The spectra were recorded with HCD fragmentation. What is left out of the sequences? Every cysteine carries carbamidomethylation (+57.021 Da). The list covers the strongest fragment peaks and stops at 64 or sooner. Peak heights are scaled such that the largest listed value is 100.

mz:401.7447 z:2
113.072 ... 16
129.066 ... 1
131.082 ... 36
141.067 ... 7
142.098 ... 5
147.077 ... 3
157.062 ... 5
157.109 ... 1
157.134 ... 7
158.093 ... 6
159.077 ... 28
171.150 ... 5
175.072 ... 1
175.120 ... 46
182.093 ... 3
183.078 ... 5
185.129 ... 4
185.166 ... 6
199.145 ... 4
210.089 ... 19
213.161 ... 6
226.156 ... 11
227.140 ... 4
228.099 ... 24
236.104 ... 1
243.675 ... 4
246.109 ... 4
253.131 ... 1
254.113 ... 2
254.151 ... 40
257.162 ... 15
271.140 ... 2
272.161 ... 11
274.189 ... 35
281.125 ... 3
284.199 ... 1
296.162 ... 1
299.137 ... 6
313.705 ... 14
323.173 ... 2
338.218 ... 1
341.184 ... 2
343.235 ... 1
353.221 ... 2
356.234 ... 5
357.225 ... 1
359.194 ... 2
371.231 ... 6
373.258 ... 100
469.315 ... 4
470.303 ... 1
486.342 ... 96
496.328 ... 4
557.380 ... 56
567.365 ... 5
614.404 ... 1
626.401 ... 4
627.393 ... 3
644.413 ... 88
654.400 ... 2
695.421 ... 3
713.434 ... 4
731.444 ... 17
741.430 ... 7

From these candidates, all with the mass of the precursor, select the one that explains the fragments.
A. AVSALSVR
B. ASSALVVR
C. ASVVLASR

It is B, ASSALVVR. Counting the matched b and y ions gives 3 for A, 10 for B and 5 for C.

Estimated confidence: 99%
Ions assigned:
- 373.258: y3
- 486.342: y4
- 644.413: y6
- 557.380: y5
- 175.120: y1
- 254.151: SAL-H2O internal
- 131.082: a2
- 274.189: y2
- 159.077: b2
- 228.099: b3-H2O
- 731.444: y7
- 257.162: y2-NH3
- 313.705: y6-H2O++
- 272.161: SAL internal
- 141.067: b2-H2O
- 157.134: AL-CO internal
- 213.161: LV internal
- 185.166: LV-CO internal
- 371.231: SALV internal
- 158.093: y1-NH3
- 299.137: b4-H2O
- 356.234: y3-NH3
- 157.062: SS-H2O internal
- 171.150: VV-CO internal
- 199.145: VV internal
- 246.109: b3
- 185.129: AL internal
- 243.675: y4++
- 626.401: y6-H2O
- 713.434: y7-H2O
- 469.315: y4-NH3
- 147.077: SS-CO internal
- 359.194: SSAL internal
- 284.199: ALV internal
- 175.072: SS internal
- 157.109: y1-H2O
- 357.225: y7-H2O++